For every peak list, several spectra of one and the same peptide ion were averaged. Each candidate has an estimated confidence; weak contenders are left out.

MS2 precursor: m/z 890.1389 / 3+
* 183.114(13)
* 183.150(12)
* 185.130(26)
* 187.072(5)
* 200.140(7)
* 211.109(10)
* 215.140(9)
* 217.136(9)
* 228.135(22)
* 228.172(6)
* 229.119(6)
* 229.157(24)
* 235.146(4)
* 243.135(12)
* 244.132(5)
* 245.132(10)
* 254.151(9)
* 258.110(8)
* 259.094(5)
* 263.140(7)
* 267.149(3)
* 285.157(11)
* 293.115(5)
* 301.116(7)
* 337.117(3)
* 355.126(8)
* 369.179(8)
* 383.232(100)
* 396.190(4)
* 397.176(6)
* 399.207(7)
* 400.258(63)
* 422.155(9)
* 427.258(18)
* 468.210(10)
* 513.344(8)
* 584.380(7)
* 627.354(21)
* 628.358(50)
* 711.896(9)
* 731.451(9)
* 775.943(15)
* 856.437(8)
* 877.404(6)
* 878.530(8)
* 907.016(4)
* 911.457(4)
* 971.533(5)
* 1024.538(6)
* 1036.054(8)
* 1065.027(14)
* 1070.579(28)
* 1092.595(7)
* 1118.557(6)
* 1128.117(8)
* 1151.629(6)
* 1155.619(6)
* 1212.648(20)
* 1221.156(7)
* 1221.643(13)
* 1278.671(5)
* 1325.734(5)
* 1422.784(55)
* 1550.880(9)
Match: LNGEALEEYVKPIGGGYFFALPGVK
Match confidence: 99%
Formula: C127H190N28O35 | Backbone bonds with an ion: 16 of 24 | Source protein: Deferrochelatase (efeB, P31545) | Position in protein: 386-410
Peaks accounted for:
383.232 y4-NH3
400.258 y4
1422.784 y14
185.130 int AL
229.157 y2-NH3
228.135 b2
1212.648 y12
775.943 y15++
1221.643 y23++ isotope
243.135 int LE
285.157 b3
468.210 b5-NH3
211.109 b2-NH3
215.140 int LE-CO
254.151 int PGV
1550.880 y15
731.451 y7
422.155 int EEY
711.896 y14++
1036.054 y19++
258.110 int GEA
513.344 y5
1128.117 y21++
1221.156 y23++
263.140 int YV
1092.595 y20++
584.380 y6
200.140 a2
301.116 int NGE
228.172 y2-H2O
1155.619 y11
397.176 b4-NH3
971.533 y18++
293.115 int EY
259.094 int EE
187.072 int GE
1325.734 y13
907.016 y17++
235.146 int YV-CO
396.190 b4-H2O
267.149 b3-H2O

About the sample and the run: The biological source of the sample is Escherichia coli. Fragmentation mode: HCD.